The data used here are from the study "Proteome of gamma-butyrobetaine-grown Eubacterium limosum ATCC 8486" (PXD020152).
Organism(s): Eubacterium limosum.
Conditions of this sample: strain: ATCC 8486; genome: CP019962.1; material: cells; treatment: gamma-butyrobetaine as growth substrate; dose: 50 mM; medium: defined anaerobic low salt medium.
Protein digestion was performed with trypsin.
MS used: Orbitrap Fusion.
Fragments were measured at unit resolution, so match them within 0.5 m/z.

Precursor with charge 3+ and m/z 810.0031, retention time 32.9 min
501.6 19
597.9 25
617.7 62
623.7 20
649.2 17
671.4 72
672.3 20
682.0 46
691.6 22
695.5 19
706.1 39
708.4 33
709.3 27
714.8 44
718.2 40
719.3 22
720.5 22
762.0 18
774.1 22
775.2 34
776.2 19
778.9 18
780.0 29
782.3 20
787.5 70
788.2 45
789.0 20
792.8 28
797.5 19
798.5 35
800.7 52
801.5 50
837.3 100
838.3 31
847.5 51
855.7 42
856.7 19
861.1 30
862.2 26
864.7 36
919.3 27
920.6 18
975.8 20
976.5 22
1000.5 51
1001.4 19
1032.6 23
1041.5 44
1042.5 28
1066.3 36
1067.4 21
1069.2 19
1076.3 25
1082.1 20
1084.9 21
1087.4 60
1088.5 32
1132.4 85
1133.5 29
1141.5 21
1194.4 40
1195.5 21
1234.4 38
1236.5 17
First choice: LC(cam)EEGENSFQFSYEDDMSIK
Confidence: very high, 99%
Modifications: carbamidomethylation on C2; Theoretical neutral mass: 2426.9883 Da; Mass error: -0.3 ppm; Share of listed intensity explained: 56%; Cleavages seen: 13 of 19; Precursor neutral mass: 2426.987 Da
Marked peaks: y6+ at 708.4, y7+ at 837.3, y8+ at 1000.5, y9+ at 1087.4, y10+ at 1234.4, y10++ at 617.7, y11++ at 682.0, y14++ at 855.7, y15++ at 920.6, b6+ at 718.2, b8+ at 919.3, b9+ at 1066.3, b10+ at 1194.4, b10++ at 597.9, b11++ at 671.4, b12++ at 714.8, b14++ at 861.1, b16++ at 975.8, b17++ at 1041.5, b18++ at 1084.9, b19++ at 1141.5, b13-H2O++ at 787.5, b19-H2O++ at 1132.4, b6+ M+1 at 719.3, y7+ M+1 at 838.3, y8+ M+1 at 1001.4, b9+ M+1 at 1067.4, y9+ M+1 at 1088.5, b10+ M+1 at 1195.5